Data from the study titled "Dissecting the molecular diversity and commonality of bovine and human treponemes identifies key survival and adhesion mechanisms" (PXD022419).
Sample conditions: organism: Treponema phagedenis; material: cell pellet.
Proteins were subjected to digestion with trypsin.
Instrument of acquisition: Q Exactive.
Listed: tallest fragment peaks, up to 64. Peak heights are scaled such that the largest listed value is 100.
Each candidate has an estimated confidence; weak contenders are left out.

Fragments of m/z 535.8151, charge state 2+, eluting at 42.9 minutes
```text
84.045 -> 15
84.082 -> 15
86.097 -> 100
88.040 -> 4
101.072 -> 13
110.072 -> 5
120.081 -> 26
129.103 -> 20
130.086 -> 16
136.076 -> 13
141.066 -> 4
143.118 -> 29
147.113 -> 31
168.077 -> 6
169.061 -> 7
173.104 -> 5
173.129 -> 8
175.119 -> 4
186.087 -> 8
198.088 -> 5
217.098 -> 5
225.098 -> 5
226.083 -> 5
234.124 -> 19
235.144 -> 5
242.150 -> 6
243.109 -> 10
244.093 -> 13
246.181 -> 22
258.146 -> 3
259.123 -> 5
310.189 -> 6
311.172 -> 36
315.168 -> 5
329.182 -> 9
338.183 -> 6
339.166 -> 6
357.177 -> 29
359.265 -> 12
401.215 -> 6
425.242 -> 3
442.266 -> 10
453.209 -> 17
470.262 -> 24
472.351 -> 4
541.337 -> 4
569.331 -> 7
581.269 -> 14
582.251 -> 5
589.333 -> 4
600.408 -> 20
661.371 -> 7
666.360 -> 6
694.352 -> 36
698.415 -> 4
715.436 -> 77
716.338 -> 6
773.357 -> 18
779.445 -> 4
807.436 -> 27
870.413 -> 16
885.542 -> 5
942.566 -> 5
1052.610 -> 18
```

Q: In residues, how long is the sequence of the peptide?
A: Peptide length = 11 residues.

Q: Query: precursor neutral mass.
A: 1069.616 Da, found by subtracting 1.00728 from the m/z and multiplying the difference by 2.

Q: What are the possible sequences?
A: QGGIN(+0.98)GALIVK (99%)

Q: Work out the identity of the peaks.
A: 86.097 [immonium L/I], 715.436 [y7], 694.352 [b8-H2O], 147.113 [y1], 357.177 [IN(+0.98)GA internal], 807.436 [b9-H2O], 246.181 [y2], 129.103 [y1-H2O], 600.408 [y6], 453.209 [b5-H2O], 130.086 [y1-NH3], 84.082 [immonium K-NH3], 84.045 [immonium Q-NH3], 581.269 [b7-H2O], 101.072 [a1], 244.093 [N(+0.98)GA internal], 359.265 [y3], 243.109 [b3], 186.087 [b2], 169.061 [b2-NH3], 168.077 [b2-H2O], 338.183 [b4-H2O], 339.166 [b4-NH3], 242.150 [GAL internal], 226.083 [b3-NH3], 582.251 [b7-NH3], 225.098 [b3-H2O], 942.566 [y10], 885.542 [y9], 472.351 [y4], 698.415 [y7-NH3]

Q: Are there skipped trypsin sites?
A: None present.